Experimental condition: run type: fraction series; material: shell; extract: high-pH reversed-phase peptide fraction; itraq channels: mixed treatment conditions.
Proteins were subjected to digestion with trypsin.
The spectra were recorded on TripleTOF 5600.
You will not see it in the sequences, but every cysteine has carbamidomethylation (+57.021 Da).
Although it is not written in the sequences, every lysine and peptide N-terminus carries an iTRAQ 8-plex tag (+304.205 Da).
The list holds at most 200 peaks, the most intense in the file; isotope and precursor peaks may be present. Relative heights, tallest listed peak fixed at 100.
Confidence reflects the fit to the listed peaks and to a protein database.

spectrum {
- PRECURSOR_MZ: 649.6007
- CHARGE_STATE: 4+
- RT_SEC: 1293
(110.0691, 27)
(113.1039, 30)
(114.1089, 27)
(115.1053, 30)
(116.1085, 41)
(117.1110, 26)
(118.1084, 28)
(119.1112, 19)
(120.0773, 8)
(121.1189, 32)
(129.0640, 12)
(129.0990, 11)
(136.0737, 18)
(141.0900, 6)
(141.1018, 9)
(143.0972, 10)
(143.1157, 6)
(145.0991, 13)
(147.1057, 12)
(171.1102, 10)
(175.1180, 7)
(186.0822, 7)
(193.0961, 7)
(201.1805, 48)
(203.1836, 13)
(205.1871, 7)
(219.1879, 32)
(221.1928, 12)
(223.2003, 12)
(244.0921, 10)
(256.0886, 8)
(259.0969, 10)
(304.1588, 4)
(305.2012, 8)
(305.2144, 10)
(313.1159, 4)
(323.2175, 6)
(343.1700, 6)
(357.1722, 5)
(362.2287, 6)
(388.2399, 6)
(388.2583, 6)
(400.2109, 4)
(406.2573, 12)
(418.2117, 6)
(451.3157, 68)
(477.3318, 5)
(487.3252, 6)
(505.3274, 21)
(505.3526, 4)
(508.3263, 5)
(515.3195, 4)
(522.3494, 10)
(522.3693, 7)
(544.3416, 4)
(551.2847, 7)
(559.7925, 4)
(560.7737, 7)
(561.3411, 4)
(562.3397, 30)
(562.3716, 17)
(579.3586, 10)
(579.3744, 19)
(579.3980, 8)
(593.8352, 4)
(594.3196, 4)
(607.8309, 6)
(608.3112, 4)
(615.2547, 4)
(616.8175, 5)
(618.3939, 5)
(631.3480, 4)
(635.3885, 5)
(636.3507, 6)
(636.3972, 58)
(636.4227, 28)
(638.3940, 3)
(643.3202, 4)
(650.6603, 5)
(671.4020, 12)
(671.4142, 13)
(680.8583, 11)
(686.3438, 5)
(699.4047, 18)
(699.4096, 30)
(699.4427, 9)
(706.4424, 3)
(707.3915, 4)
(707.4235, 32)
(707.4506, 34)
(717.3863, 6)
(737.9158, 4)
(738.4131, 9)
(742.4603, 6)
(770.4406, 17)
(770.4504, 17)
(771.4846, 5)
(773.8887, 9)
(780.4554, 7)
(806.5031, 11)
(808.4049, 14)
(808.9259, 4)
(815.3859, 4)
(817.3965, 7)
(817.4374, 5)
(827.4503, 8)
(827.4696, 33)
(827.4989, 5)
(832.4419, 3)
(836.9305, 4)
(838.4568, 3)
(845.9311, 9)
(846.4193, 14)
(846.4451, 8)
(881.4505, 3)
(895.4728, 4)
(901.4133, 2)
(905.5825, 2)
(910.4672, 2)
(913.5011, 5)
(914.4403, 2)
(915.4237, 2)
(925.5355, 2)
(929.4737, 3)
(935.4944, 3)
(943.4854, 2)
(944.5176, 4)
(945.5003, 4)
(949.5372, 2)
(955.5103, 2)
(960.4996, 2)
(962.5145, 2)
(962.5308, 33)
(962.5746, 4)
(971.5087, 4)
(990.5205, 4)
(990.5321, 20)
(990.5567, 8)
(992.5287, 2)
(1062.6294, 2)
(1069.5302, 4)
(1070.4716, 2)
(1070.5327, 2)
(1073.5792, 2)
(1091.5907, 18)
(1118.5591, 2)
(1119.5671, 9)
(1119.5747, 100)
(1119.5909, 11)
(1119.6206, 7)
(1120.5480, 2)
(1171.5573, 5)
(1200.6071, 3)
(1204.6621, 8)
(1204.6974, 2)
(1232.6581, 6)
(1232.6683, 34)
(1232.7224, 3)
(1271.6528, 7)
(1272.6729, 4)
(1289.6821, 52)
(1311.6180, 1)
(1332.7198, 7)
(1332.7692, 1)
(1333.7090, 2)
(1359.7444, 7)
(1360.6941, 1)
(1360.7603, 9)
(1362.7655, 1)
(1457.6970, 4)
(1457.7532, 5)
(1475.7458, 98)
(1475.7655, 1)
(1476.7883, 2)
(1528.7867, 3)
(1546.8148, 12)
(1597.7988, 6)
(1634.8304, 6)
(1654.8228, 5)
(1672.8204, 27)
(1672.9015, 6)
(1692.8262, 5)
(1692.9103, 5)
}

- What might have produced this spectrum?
  TVGHAGYELGADASGVVAGGAK (99%)

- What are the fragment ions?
  451.3157 → y(1)+
522.3494 → y(2)+
579.3744 → y(3)+
636.3972 → y(4)+
707.4235 → y(5)+
806.5031 → y(6)+
905.5825 → y(7)+
962.5746 → y(8)+
406.2573 → b(1)+
505.3274 → b(2)+
562.3397 → b(3)+
699.4096 → b(4)+
770.4504 → b(5)+
827.4696 → b(6)+
990.5321 → b(7)+
1119.5747 → b(8)+
1232.6581 → b(9)+
1289.6821 → b(10)+
1360.6941 → b(11)+
680.8583 → b(11)++
1475.7458 → b(12)+
773.8887 → b(13)++
817.3965 → b(14)++
845.9311 → b(15)++
487.3252 → b(2)-H2O+
544.3416 → b(3)-H2O+
551.2847 → b(8)-H2O++
607.8309 → b(9)-H2O++
1271.6528 → b(10)-H2O+
1457.7532 → b(12)-H2O+
1528.7867 → b(13)-H2O+
808.4049 → b(14)-H2O++
1672.8204 → b(15)-H2O+
836.9305 → b(15)-H2O++
971.5087 → b(18)-H2O++
477.3318 → a(2)+
671.4142 → a(4)+
962.5308 → a(7)+
1204.6621 → a(9)+
1332.7198 → a(11)+
129.0640 → internal-AG
244.0921 → internal-GAD
110.0691 → Imm-H
136.0737 → Imm-Y
305.2144 → whole tag
113.1039 → reporter ion
114.1089 → reporter ion
115.1053 → reporter ion
116.1085 → reporter ion
117.1110 → reporter ion
118.1084 → reporter ion
119.1112 → reporter ion
121.1189 → reporter ion

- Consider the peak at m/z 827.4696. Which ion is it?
  The peak at m/z 827.4696 is the ion b(6)+, which here means the first 6 residues (TVGHAG), charge 1+.

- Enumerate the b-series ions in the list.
  b1, b2, b3, b4, b5, b6, b7, b8, b9, b10, b11, b12, b13, b14 and b15.

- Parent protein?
  Uncharacterized protein (DS421_19g665770, A0A6B9VBK0), residues 44 to 65.

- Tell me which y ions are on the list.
  y1, y2, y3, y4, y5, y6, y7 and y8.